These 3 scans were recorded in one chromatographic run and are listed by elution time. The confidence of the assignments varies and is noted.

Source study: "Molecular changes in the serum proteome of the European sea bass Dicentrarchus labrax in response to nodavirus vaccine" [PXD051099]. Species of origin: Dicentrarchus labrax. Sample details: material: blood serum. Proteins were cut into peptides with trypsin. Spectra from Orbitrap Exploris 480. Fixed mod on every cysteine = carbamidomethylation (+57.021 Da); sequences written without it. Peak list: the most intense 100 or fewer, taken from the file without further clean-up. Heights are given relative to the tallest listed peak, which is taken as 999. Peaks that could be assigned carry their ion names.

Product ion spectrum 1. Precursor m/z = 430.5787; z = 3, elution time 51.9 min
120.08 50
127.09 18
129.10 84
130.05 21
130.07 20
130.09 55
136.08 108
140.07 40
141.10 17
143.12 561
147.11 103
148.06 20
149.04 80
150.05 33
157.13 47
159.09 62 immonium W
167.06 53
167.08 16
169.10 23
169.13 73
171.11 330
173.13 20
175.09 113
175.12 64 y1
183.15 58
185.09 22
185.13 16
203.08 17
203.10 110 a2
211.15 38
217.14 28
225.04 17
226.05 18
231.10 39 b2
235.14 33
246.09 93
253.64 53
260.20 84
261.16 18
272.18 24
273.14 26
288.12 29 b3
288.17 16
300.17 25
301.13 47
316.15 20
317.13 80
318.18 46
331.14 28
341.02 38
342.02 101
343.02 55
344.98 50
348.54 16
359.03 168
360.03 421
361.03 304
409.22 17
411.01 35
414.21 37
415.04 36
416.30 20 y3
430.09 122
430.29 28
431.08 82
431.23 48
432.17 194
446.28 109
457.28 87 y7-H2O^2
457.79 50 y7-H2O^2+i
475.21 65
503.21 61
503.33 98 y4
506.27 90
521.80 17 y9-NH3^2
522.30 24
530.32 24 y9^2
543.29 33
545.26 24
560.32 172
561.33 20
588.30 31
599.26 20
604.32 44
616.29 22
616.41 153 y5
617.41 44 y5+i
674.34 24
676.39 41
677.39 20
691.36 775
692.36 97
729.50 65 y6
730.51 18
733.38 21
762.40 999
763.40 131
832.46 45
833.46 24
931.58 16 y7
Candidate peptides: {"TEGAW[Oxidation]ILSLKR": "40%", "none of these": "60%"}

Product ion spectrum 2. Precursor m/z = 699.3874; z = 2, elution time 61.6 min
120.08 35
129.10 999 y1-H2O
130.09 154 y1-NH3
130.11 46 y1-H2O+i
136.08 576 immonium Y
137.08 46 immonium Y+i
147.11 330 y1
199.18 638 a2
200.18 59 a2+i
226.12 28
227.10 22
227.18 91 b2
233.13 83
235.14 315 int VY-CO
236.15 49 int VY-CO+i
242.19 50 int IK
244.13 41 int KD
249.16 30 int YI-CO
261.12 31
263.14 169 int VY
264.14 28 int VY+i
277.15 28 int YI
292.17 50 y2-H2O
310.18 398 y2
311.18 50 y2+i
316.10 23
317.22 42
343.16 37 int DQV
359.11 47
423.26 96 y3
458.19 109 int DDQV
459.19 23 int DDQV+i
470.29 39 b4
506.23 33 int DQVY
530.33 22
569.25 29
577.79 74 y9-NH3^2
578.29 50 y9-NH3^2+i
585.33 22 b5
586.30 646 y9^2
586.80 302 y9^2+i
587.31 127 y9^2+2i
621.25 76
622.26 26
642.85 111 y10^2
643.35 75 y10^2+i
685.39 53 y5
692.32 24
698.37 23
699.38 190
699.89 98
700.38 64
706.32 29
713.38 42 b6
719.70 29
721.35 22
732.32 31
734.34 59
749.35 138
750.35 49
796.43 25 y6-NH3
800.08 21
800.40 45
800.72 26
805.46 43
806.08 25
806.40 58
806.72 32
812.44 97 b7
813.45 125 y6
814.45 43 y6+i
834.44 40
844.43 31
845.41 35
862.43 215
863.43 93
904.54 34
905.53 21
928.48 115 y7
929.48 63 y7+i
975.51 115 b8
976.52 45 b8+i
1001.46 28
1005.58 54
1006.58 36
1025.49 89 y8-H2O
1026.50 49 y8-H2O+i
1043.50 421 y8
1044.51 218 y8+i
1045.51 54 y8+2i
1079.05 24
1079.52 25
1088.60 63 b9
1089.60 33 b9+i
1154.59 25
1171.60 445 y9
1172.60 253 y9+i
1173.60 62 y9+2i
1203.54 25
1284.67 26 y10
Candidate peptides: {"LIKDDQVYIYK": "99%"}

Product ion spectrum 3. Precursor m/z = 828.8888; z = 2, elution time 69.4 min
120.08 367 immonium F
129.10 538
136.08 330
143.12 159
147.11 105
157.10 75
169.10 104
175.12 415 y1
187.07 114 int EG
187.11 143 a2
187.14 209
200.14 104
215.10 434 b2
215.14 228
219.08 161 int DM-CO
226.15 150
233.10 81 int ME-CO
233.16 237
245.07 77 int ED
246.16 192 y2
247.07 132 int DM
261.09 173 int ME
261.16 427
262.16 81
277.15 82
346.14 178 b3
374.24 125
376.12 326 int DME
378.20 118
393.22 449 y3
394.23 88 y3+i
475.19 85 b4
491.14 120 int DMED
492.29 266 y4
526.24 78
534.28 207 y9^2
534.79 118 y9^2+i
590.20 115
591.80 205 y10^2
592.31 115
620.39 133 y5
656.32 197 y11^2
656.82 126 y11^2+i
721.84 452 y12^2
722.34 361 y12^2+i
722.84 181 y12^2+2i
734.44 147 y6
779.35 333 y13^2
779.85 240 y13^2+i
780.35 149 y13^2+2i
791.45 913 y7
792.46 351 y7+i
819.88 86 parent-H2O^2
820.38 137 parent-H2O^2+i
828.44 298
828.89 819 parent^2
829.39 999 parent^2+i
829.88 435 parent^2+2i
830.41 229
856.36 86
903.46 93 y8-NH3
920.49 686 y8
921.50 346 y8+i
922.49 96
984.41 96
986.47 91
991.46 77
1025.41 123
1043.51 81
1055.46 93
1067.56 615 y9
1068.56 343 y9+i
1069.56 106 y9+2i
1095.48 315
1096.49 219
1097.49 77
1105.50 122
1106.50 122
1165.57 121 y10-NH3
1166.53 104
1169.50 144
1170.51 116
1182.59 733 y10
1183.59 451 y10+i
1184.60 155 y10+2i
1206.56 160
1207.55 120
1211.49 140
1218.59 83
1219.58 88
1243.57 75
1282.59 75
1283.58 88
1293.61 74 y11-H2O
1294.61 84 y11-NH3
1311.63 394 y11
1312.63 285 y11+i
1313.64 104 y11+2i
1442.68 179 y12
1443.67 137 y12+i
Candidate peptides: {"VDMEDFEGNKVFAR": "99%"}